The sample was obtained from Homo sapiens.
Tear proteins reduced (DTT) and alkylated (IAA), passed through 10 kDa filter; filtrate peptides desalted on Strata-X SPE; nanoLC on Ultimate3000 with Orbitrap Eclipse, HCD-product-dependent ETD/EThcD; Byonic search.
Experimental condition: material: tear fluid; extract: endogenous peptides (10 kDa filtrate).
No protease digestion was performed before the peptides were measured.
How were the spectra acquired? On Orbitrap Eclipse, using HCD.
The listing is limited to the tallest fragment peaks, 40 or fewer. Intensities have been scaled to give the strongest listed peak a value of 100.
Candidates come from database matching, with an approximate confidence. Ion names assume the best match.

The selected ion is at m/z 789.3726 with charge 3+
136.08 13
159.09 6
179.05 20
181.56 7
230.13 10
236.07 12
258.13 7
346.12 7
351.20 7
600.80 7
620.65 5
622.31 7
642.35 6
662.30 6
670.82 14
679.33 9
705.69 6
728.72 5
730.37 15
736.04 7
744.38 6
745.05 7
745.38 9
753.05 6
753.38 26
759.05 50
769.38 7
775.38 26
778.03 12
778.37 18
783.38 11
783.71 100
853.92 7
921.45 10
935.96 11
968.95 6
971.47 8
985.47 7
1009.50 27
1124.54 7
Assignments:
179.05: y1 +C(cam)
236.07: y2 +G
1009.50: y8
258.13: b2 +AW
679.33: b10++
346.12: y3-H2O
670.82: b10-NH3++
230.13: a2
783.38: precursor-H2O+++
783.71: precursor-NH3+++
136.08: imm. Y
159.09: imm. W
Match: AWRNRC(cam)QNRDVRQYVQGC(cam)
Reliability: weak